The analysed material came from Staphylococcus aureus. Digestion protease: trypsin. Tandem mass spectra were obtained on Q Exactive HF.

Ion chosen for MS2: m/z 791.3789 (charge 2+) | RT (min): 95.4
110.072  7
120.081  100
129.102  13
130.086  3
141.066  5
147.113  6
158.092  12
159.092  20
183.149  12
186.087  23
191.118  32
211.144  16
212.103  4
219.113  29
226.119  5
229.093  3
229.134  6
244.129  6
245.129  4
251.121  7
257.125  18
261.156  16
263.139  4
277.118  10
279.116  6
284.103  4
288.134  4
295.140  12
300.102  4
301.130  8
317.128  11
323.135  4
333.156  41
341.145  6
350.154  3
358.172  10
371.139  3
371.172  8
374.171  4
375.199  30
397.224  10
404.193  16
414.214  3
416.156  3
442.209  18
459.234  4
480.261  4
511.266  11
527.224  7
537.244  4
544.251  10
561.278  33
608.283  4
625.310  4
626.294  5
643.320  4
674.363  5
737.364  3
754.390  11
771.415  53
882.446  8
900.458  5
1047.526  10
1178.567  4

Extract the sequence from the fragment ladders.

The 2+ precursor ion, m/z 791.3789, has neutral mass 1580.743 Da.

y-ion series, C-terminus onward, starting at 19.018 (water plus a proton):
y1 147.113: +128.095 = K
y2 261.156: +114.043 = N
y3 375.199: +114.043 = N
y4 561.278: +186.079 = W
y5 674.363: +113.085 = L/I
y6 771.415: +97.052 = P
y7 900.458: +129.043 = E
y8 1047.526: +147.068 = F
y9 1178.567: +131.041 = M
Last y ion to MH+: 403.18 = an open gap

From the N-terminus, the b series, with one proton (1.007) as its origin:
b2 219.113: +218.106 = a gap that fits A + F (order open)
b3 333.156: +114.043 = N
b4 404.193: +71.037 = A

What the steps support is (218.106 Da)NAMFEPLWNNK; they leave the rest open. Mass does not tell L from I, so L stands for either.

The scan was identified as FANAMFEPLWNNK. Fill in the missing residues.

Gap 218.106 -> FA (218.106)
The whole peptide comes to 1580.745 Da, against 1580.743 measured.

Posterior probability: 99%
Interpreted peaks:
  120.081 immonium F
  129.102 y1-H2O
  130.086 y1-NH3
  147.113 y1
  158.092 int(AN-CO)
  159.092 immonium W
  183.149 int(PL-CO)
  186.087 int(AN)
  191.118 a2
  211.144 int(PL)
  219.113 b2
  229.093 int(NN)
  244.129 y2-NH3
  251.121 int(MF-CO)
  257.125 int(ANA)
  261.156 y2
  277.118 int(FE)
  279.116 int(MF)
  301.130 int(WN)
  317.128 int(NAM)
  333.156 b3
  350.154 int(AMF)
  358.172 y3-NH3
  374.171 int(FEP)
  375.199 y3
  397.224 int(PLW)
  404.193 b4
  414.214 int(LWN)
  511.266 int(PLWN)
  544.251 y4-NH3
  561.278 y4
  625.310 y10++
  674.363 y5
  754.390 y6-NH3
  771.415 y6
  882.446 y7-H2O
  900.458 y7
  1047.526 y8
  1178.567 y9